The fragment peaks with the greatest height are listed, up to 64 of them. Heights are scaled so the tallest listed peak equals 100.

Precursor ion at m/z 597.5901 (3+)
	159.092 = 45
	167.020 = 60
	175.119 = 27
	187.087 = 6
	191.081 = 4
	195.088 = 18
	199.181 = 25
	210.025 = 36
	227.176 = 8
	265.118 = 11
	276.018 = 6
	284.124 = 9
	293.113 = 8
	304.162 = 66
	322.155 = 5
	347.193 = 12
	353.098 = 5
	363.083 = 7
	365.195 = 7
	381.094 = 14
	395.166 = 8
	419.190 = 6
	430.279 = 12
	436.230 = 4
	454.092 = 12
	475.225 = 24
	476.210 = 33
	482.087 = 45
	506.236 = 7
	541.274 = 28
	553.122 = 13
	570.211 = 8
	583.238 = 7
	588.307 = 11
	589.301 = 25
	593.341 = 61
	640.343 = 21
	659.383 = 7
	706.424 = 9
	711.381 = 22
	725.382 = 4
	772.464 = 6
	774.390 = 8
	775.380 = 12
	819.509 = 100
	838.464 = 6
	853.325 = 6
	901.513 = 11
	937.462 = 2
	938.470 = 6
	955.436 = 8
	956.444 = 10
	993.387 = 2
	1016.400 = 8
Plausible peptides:
- GHC[+57.0215]NTPGEYWLGN[+0.9840]ER [secure]
Formula: C76H107N23O26S; Monoisotopic mass: 1789.7478 Da; Precursor error: +0.4 ppm; Share of listed intensity explained: 28%; Cleavages seen: 9 of 14; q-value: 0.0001; Measured neutral mass: 1789.748 Da; Order not shown by the fragments: G1-H2, C3-T5, P6-E8
Identified fragments: {"y1": 175.119, "y2": 304.162, "y3": 419.190, "y4": 476.210, "y5": 589.301, "y6": 775.380, "b2": 195.088, "b5": 570.211, "b8": 853.325, "b9": 1016.400, "internal PGE": 284.124, "W immonium": 159.092}

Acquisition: organism=Salmo salar. Experimental condition: material: blood plasma. Proteolysis: trypsin. The instrument used was Q Exactive.